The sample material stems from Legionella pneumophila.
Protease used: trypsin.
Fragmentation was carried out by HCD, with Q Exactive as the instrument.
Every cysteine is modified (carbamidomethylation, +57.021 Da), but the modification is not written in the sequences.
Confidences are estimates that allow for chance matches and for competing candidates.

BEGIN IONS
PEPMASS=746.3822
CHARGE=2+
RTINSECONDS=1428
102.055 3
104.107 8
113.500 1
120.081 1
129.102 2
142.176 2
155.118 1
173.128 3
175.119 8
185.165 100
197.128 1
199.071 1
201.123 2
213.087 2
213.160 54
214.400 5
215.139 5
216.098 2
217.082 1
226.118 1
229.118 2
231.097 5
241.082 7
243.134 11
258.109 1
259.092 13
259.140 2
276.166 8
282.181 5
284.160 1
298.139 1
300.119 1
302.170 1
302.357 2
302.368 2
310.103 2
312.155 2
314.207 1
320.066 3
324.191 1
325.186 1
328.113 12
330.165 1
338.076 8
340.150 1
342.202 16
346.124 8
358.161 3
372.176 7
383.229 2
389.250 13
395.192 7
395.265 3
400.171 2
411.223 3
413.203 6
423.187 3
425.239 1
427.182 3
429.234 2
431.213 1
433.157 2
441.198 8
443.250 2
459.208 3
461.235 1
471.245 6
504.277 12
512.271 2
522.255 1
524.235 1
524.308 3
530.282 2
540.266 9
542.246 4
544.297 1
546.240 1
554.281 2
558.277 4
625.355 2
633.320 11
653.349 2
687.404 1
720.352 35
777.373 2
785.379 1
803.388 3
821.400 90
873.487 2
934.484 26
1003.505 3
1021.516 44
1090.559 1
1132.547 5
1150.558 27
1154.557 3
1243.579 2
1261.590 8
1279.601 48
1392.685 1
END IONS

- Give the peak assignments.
  E immonium	102.055
SI-28 internal	173.128
y1	175.119
a2	185.165
IT-18 internal	197.128
ES-18 internal	199.071
SI internal	201.123
b2	213.160
IT internal	215.139
ES internal	217.082
DI internal	229.118
EE-28 internal	231.097
EE-18 internal	241.082
IE internal	243.134
EE internal	259.092
y2-17	259.140
y2	276.166
SIT-18 internal	284.160
SIT internal	302.170
ESI-18 internal	312.155
a3	314.207
b3-18	324.191
EES-18 internal	328.113
ESI internal	330.165
EDI-18 internal	340.150
b3	342.202
EES internal	346.124
EDI internal	358.161
IEE internal	372.176
y3	389.250
ESIT internal	431.213
TSED internal	433.157
a4	443.250
IEES internal	459.208
b4	471.245
y4	504.277
a5	530.282
b5-18	540.266
b5	558.277
y5	633.320
b6-18	653.349
y6	720.352
y7-18	803.388
y7	821.400
y8	934.484
y9-18	1003.505
y9	1021.516
y10-18	1132.547
y10	1150.558
y11-18	1261.590
y11	1279.601
y12	1392.685

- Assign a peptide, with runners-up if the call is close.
  VIEESITSEDITR
Posterior probability: 99%
Could also be: nothing close

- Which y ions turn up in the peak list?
  y1, y2, y3, y4, y5, y6, y7, y8, y9, y10, y11 and y12.

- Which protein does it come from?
  DUF4349 domain-containing protein (I8Y58_002712, A0AAN5R698), residues 148 to 160 (not unique: other genes encoding it, 5).

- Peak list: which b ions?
  b2, b3, b4 and b5.

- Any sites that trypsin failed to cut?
  Count: 0.